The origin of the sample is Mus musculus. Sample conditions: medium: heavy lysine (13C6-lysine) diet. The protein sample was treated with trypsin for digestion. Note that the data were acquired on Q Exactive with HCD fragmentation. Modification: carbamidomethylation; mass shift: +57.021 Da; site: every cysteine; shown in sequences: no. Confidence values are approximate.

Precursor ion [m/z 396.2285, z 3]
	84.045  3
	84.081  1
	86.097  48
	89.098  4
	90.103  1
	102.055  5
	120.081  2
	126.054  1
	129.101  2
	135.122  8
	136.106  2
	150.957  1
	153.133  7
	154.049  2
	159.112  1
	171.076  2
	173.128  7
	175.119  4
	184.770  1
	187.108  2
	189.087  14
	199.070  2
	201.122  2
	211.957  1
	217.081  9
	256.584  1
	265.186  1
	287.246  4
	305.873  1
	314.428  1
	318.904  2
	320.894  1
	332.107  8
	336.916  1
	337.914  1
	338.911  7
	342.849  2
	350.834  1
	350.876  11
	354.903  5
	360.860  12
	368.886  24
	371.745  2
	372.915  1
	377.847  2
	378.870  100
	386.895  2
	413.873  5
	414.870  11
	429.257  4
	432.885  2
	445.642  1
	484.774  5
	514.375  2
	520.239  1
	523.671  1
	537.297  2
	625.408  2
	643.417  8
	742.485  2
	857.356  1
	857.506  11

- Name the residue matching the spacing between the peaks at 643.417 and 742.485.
  The gap is 99.068, which matches valine (V), residue mass 99.068.

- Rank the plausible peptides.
  LSEDVEQVK(+6.02)K(+6.02), 99%

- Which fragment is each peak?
  84.045 is imm. E-18; 86.097 is imm. L/I; 102.055 is imm. E; 135.122 is y1-18; 136.106 is y1-17; 153.133 is y1; 173.128 is a2; 201.122 is b2; 287.246 is y2; 332.107 is SED internal; 371.745 is y6^2; 429.257 is y7^2; 484.774 is y8-18^2; 514.375 is y4; 537.297 is y9^2; 625.408 is y5-18; 643.417 is y5; 742.485 is y6; 857.506 is y7

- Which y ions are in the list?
  y1, y2, y4, y5, y6, y7 and y9.

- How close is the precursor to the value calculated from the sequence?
  The expected m/z is 396.2287, making the error -0.6 ppm.

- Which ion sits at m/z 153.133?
  You are looking at y1 at m/z 153.133, which corresponds to the last residue (K), charge 1+.